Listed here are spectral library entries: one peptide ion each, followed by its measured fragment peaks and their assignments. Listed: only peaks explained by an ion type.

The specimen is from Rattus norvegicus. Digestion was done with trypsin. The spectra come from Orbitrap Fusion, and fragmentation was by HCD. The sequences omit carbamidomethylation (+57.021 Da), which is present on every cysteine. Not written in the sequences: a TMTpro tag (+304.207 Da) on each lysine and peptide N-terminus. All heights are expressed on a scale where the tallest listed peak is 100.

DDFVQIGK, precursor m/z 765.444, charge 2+
120.081	6	F immonium
263.102	4	DF internal
305.214	18	intact tag
362.170	3	DFV internal
375.201	4	FVQ internal
420.241	36	b1
451.319	29	y1
508.341	74	y2
535.268	100	b2
621.425	35	y3
654.341	15	a3
682.336	58	b3
731.474	7	y4-H2O
732.456	14	y4-NH3
749.483	13	y4
753.410	16	a4
781.405	46	b4
848.552	7	y5
881.468	12	a5
909.463	63	b5
994.551	5	a6
995.613	8	y6
1022.547	15	b6
1079.566	5	b7
1110.638	4	y7
Confidence: high, 99%

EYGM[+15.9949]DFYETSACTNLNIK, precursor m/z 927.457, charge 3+
120.081	8	F immonium
136.076	17	Y immonium
305.214	23	intact tag
434.257	30	b1
451.319	100	y1
564.404	32	y2
597.320	14	b2
654.341	13	b3
661.420	7	y3-NH3
678.447	32	y3
791.530	13	y4
852.406	32	b5-CH4SO
905.572	9	y5
999.474	21	b6-CH4SO
1006.619	6	y6
1162.535	7	b7-CH4SO
Confidence: fairly high, 90%

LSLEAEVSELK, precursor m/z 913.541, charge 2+
305.214	56	intact tag
390.303	56	a1
418.298	100	b1
451.320	98	y1
477.335	7	a2
487.320	17	b2-H2O
505.330	66	b2
564.404	51	y2
590.419	14	a3
600.404	13	b3-H2O
618.414	32	b3
675.435	7	y3-H2O
693.447	16	y3
719.462	9	a4
747.457	77	b4
780.478	55	y4
818.494	43	b5
879.547	26	y5
919.539	10	a6
947.536	78	b6
1008.592	9	y6
1018.608	7	a7
1046.604	37	b7
1079.626	14	y7
1115.623	9	b8-H2O
1133.635	9	b8
1208.668	6	y8
1244.666	13	b9-H2O
1262.679	10	b9
1375.761	6	b10
1408.779	7	y10
Confidence: high, 99%

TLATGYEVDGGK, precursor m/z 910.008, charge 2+
136.076	5	Y immonium
305.214	28	intact tag
378.267	15	a1
406.262	82	b1
451.319	27	y1
491.351	13	a2
501.335	18	b2-H2O
508.341	16	y2
519.346	58	b2
562.387	10	a3
565.362	100	y3
590.383	53	b3
673.420	6	b4-H2O
680.389	35	y4
691.430	22	b4
730.442	6	b5-H2O
748.451	21	b5
779.458	18	y5
1012.563	6	a7
1040.557	27	b7
1071.564	5	y7
1128.585	13	y8
1139.626	7	b8
1229.632	8	y9
1254.653	22	b9
1300.668	6	y10
Confidence: high, 99%

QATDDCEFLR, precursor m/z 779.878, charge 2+
120.081	15	F immonium
158.092	10	y1-NH3
175.119	47	y1
271.176	7	y2-NH3
288.203	6	y2
290.080	10	CE internal
305.214	16	intact tag
405.277	9	a1
418.244	9	y3-NH3
433.272	36	b1
435.271	33	y3
437.148	10	CEF internal
504.310	15	b2
605.357	6	b3
707.316	7	y5-NH3
720.384	16	b4
724.344	100	y5
835.411	18	b5
839.371	54	y6
1124.484	11	b7
1126.482	9	y9
Confidence: high, 99%